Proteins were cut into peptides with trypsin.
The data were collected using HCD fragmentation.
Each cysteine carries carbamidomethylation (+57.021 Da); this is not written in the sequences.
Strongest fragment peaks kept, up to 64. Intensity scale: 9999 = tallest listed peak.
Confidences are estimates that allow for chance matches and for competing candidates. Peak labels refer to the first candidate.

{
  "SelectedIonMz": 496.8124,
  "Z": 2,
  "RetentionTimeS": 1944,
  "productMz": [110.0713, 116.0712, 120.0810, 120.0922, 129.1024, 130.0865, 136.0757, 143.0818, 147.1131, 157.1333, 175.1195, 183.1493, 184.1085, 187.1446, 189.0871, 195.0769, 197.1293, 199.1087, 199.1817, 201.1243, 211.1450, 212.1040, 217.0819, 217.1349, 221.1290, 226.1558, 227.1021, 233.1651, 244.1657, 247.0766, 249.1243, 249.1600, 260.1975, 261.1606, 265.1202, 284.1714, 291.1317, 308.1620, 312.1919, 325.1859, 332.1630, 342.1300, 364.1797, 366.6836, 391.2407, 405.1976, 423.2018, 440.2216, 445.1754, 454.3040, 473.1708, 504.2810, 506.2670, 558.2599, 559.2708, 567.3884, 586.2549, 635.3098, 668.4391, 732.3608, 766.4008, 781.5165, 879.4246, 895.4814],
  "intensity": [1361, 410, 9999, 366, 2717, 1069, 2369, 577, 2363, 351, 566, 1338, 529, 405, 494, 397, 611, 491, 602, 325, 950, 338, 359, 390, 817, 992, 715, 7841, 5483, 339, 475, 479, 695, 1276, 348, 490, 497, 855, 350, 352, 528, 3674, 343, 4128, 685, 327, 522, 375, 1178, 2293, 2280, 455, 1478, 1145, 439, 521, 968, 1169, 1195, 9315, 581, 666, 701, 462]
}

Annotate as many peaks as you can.
129.1024 -> y1-H2O | 130.0865 -> y1-NH3 | 147.1131 -> y1 | 184.1085 -> a2 | 195.0769 -> b2-NH3 | 212.1040 -> b2 | 226.1558 -> y2-H2O | 244.1657 -> y2 | 308.1620 -> b3-NH3 | 325.1859 -> b3 | 454.3040 -> y4 | 567.3884 -> y5 | 668.4391 -> y6 | 781.5165 -> y7

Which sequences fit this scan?
NPLTIPIPK - very high